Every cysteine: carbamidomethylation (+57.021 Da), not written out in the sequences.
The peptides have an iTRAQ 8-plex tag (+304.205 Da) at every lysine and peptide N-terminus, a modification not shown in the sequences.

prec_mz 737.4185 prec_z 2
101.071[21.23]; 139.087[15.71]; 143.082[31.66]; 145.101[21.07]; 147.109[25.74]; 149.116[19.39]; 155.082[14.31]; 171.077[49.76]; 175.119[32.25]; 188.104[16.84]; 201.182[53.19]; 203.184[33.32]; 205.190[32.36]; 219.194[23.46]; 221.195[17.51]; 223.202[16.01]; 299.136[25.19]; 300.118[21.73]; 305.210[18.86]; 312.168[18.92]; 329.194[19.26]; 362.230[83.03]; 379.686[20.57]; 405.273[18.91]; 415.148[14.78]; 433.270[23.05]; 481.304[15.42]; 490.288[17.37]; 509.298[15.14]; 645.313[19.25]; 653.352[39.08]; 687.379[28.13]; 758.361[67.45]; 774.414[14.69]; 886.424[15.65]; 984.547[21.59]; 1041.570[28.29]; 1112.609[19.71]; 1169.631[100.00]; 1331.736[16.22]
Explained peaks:
- 175.119: y1 +R
- 687.379: y6
- 774.414: y7 +S
- 984.547: y9 +PL
- 1041.570: y10 +G
- 1112.609: y11 +A
- 362.230: b1 +G
- 433.270: b2 +A
- 490.288: b3 +G
- 405.273: a2
- 101.071: immonium Q
Ranked matches:
  GAGPLSPSIQSR: 0.99
Modified residues: only the fixed ones
Chemical formula: C56[13C]7H108N19[15N]O20
Calculated mass: 1472.8254 Da
Precursor mass error: -2.0 ppm
Cleavages seen: 6 of 11
Source protein: Receptor-type tyrosine-protein phosphatase F (PTPRF, A0A452EN77)
Location: 992-1003
Organism: Capra hircus

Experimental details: The sample was prepared from Capra hircus. Experimental condition: strain: Anhui white goat; material: ovary; itraq mix: prepubertal and pubertal ovaries. Proteins were digested with trypsin. Source instrument: Q Exactive HF.